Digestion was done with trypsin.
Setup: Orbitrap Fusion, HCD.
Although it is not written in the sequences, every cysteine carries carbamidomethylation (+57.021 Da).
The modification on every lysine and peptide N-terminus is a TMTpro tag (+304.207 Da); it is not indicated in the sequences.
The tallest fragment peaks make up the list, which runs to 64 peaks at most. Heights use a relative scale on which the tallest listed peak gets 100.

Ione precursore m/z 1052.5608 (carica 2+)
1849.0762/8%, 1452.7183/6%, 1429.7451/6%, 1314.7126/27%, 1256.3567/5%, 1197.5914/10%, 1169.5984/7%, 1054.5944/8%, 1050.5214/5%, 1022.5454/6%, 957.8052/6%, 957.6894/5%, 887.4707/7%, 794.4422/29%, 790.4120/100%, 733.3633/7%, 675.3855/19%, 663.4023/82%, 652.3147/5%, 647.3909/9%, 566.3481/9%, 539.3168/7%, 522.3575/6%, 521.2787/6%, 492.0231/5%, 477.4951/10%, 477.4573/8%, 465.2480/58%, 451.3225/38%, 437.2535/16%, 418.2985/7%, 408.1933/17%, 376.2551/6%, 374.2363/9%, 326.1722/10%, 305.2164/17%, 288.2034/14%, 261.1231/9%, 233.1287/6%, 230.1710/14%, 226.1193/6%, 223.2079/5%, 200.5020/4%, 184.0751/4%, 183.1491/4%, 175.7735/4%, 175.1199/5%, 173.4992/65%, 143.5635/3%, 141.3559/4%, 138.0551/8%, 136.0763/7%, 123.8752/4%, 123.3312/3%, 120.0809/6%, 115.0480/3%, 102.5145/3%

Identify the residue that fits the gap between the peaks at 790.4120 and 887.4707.
They sit 97.0587 apart, and that matches proline (P) (residue mass 97.0528).

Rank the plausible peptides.
CPLDPYFIMPDK - confident, 99%

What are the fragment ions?
immonium F (120.0809); immonium Y (136.0763); int(PY-CO) (233.1287); int(PY) (261.1231); whole tag (305.2164); int(PLD) (326.1722); int(PYF) (408.1933); a1 (437.2535); y1 (451.3225); b1 (465.2480); int(PYFI) (521.2787); y2 (566.3481); a3 (647.3909); int(PYFIM) (652.3147); y3 (663.4023); b3 (675.3855); int(PLDPYF) (733.3633); b4 (790.4120); y4 (794.4422); b5 (887.4707); b6 (1050.5214); y6 (1054.5944); a7 (1169.5984); b7 (1197.5914); y8 (1314.7126); y9 (1429.7451)

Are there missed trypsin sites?
There are none.

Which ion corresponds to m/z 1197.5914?
The m/z 1197.5914 peak is b7, meaning the first 7 residues (CPLDPYF), charge 1+.

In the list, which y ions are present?
y1, y2, y3, y4, y6, y8 and y9.